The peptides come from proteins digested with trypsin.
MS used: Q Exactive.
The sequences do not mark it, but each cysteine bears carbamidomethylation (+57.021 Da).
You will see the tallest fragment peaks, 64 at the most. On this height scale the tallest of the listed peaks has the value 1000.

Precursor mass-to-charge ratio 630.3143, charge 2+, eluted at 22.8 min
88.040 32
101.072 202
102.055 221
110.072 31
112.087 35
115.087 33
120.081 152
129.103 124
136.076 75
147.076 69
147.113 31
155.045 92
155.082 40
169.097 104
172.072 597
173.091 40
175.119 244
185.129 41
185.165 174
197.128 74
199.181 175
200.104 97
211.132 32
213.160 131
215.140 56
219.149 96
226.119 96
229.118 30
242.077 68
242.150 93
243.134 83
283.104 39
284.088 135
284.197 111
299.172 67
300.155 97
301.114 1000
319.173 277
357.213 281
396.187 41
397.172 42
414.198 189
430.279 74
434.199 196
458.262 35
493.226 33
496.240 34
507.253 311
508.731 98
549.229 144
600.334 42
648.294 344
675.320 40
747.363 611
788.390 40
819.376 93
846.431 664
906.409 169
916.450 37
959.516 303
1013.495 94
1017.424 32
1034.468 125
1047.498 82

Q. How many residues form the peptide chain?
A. A total of 12 residues.

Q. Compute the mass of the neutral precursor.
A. Taking the proton mass 1.00728 off the m/z and then multiplying by 2 gives 1258.614 Da.

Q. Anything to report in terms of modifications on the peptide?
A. No modification to report.

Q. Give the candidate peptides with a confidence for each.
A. NGEIVVVDDSGR
ID confidence: very strong

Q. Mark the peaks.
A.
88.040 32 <imm(D)>
101.072 202 <unassigned>
102.055 221 <imm(E)>
110.072 31 <unassigned>
112.087 35 <imm(R-NH3)>
115.087 33 <unassigned>
120.081 152 <unassigned>
129.103 124 <unassigned>
136.076 75 <unassigned>
147.076 69 <unassigned>
147.113 31 <unassigned>
155.045 92 <b2-NH3>
155.082 40 <unassigned>
169.097 104 <unassigned>
172.072 597 <b2>
173.091 40 <unassigned>
175.119 244 <y1>
185.129 41 <unassigned>
185.165 174 <int. IV-CO>
197.128 74 <unassigned>
199.181 175 <unassigned>
200.104 97 <unassigned>
211.132 32 <unassigned>
213.160 131 <int. IV>
215.140 56 <int. EI-CO>
219.149 96 <unassigned>
226.119 96 <unassigned>
229.118 30 <unassigned>
242.077 68 <unassigned>
242.150 93 <unassigned>
243.134 83 <int. EI>
283.104 39 <b3-H2O>
284.088 135 <b3-NH3>
284.197 111 <unassigned>
299.172 67 <unassigned>
300.155 97 <int. GEI>
301.114 1000 <b3>
319.173 277 <y3>
357.213 281 <unassigned>
396.187 41 <b4-H2O>
397.172 42 <b4-NH3>
414.198 189 <b4>
430.279 74 <unassigned>
434.199 196 <y4>
458.262 35 <unassigned>
493.226 33 <unassigned>
496.240 34 <b5-NH3>
507.253 311 <unassigned>
508.731 98 <unassigned>
549.229 144 <y5>
600.334 42 <unassigned>
648.294 344 <y6>
675.320 40 <unassigned>
747.363 611 <y7>
788.390 40 <unassigned>
819.376 93 <unassigned>
846.431 664 <y8>
906.409 169 <unassigned>
916.450 37 <unassigned>
959.516 303 <y9>
1013.495 94 <unassigned>
1017.424 32 <unassigned>
1034.468 125 <unassigned>
1047.498 82 <unassigned>

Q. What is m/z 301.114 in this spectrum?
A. Ion: b3. m/z: 301.114. Corresponds to the first 3 residues (NGE), charge 1+.

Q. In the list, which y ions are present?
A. y1, y3, y4, y5, y6, y7, y8 and y9.